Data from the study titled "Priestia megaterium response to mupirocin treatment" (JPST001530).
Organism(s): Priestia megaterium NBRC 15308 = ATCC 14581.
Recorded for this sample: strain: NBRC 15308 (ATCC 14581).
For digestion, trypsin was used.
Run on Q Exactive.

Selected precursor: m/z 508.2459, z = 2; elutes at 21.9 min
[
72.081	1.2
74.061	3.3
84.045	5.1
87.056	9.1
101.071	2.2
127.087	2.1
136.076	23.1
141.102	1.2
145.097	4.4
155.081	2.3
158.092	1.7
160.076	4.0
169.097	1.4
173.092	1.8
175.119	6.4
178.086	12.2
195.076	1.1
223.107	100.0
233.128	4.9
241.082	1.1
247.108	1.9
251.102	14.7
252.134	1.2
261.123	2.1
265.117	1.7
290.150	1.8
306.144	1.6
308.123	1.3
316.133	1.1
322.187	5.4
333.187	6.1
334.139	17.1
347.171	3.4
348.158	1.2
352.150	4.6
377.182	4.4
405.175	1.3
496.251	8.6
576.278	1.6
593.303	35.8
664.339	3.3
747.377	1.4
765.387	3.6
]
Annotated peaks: 175.12 -> y1+ | 333.19 -> y3+ | 496.25 -> y4+ | 593.30 -> y5+ | 664.34 -> y6+ | 765.39 -> y7+ | 251.10 -> b2+ | 352.15 -> b3+ | 158.09 -> y1-NH3+ | 576.28 -> y5-NH3+ | 747.38 -> y7-H2O+ | 334.14 -> b3-H2O+ | 405.18 -> b4-H2O+ | 223.11 -> a2+ | 141.10 -> int AP-CO | 145.10 -> int TA-CO | 155.08 -> int TA-H2O | 169.10 -> int AP | 173.09 -> int TA | 233.13 -> int PY-CO | 247.11 -> int YT-H2O | 261.12 -> int PY | 265.12 -> int YT | 74.06 -> Imm-T | 136.08 -> Imm-Y
Candidates, best first:
- SYTAPYSAR, almost certain
PTMs: none
Elemental formula: C45H66N12O15
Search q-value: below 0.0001
Observed mass: 1014.477 Da
Residues whose order the peaks leave open: S1-Y2, S7-A8